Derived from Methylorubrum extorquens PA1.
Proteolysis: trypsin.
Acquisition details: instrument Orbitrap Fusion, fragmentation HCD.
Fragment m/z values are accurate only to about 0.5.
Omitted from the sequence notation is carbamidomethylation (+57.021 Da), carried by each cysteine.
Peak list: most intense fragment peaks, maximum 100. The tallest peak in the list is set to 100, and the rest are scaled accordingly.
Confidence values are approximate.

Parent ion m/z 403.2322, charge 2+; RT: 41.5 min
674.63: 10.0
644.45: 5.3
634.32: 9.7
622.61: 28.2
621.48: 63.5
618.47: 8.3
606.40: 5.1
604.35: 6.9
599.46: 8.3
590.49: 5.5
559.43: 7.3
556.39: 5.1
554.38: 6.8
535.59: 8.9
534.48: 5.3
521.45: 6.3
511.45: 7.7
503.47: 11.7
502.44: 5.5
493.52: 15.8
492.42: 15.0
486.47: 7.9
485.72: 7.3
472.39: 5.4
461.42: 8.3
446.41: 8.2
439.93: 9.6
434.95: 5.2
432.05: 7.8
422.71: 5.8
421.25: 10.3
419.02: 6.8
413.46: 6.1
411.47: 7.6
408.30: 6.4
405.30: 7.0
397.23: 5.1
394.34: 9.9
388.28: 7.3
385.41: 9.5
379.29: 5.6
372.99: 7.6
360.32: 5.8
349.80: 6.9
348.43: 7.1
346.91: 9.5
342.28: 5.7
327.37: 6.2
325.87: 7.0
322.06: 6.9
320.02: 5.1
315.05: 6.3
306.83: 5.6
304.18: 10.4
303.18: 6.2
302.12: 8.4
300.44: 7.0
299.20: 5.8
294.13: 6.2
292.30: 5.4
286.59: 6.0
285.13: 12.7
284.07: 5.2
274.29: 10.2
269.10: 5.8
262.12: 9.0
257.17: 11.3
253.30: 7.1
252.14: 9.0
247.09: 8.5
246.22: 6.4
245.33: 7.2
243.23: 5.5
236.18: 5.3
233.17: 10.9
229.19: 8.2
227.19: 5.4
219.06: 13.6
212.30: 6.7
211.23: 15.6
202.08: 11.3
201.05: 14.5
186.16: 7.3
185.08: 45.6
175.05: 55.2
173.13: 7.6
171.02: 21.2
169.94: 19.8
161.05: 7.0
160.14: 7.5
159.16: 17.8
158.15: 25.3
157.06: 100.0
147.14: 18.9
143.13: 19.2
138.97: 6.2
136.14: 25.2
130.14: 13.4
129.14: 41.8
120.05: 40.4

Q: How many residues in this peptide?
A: Length: 7 residues.

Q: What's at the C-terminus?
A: R = arginine.

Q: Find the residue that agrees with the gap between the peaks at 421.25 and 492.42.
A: The spacing comes out at 71.17. That corresponds to alanine (A), residue mass 71.04.

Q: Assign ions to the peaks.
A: imm(F) 120.05, a2 or y1-H2O 157.06, y1 175.05, b2 185.08, y2-NH3 257.17, y2 274.29, b4 385.41, p-H2O²⁺ 394.34, y3 421.25, y4 492.42, y5 621.48, y5 iso1 622.61

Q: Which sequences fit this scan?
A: AIEAFVR
Certainty: 90%

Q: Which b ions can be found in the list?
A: b2 and b4.

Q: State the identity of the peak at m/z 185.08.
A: mz=185.08; ion=b2; description=the first 2 residues (AI), charge 1+